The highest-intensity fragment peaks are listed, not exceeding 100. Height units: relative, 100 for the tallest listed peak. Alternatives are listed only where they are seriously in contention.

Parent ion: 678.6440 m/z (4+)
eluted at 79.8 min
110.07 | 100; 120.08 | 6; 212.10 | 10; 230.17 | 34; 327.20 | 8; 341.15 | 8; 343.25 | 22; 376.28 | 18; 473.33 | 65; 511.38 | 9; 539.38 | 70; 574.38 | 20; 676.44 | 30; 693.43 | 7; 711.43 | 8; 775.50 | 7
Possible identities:
1. (+229.16)-LPVHVPTGVASFPNELLHTPK(+229.16) (0.90)
Mods: a TMT 6/10/11-plex tag on the N-terminus and a TMT 6/10/11-plex tag on K21
Monoisotopic mass: 2710.5576 Da
Precursor mass error: -3.9 ppm
Share of listed intensity explained: 98%
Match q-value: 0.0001
From protein: Epoxide hydrolase (ephx1, Q7ZVB4)
Position in protein: 388-408
Measured neutral mass: 2710.547 Da
Residues the ladder does not order: P2-V3, P6-L17
Peak annotations: 376.28 y1, 473.33 y2, 574.38 y3, 711.43 y4, 343.25 b1, 539.38 b3, 676.44 b4, 775.50 b5, 693.43 y4-H2O, 511.38 a3, 212.10 internal-PN, 341.15 internal-PNE, 110.07 immonium H, 120.08 immonium F, 230.17 intact tag

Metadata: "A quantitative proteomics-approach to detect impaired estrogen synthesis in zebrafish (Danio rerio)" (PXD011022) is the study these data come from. Sample from Danio rerio. The sample: material: testis; time: 21 days exposure. Proteins were proteolysed with trypsin. MS instrument: Q Exactive.